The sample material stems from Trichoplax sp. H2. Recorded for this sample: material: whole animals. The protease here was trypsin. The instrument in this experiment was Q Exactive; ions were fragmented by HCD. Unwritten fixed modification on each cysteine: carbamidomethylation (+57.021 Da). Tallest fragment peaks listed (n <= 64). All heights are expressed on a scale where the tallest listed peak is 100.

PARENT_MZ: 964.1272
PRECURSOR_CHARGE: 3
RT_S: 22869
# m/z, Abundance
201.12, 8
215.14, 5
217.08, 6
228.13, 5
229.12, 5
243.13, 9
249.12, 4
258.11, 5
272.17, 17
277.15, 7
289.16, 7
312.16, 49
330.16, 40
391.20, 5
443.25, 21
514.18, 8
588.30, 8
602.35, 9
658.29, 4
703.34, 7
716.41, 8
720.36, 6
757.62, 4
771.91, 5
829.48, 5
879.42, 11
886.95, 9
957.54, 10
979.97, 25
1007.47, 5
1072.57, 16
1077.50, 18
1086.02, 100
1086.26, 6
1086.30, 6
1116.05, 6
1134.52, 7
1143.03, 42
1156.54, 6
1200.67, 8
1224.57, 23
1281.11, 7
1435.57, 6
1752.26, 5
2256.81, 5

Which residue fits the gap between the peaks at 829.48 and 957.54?
A gap of 128.06 fits glutamine (Q), residue mass 128.06.

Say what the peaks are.
y2 at 289.16, y5 at 602.35, y6 at 716.41, y7 at 829.48, y8 at 957.54, y9 at 1072.57, y10 at 1200.67, y13++ at 771.91, y15++ at 886.95, y17++ at 979.97, y19++ at 1086.02, y20++ at 1143.03, y21++ at 1224.57, y22++ at 1281.11, b2 at 201.12, b3 at 330.16, b4 at 443.25, b6 at 720.36, y19-NH3++ at 1077.50, y20-NH3++ at 1134.52, b3-H2O at 312.16, b5-H2O at 588.30, b6-NH3 at 703.34, int. EL-CO at 215.14, int. SE at 217.08, int. IN at 228.13, int. EV at 229.12, int. EL at 243.13, int. LY at 277.15, int. LYN at 391.20, int. PDGED at 514.18

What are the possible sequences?
- LSELYNPDGEDDNEVKDQINSLINR (confident)

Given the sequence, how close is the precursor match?
m/z (calc) = 964.1282; error = -1.1 ppm.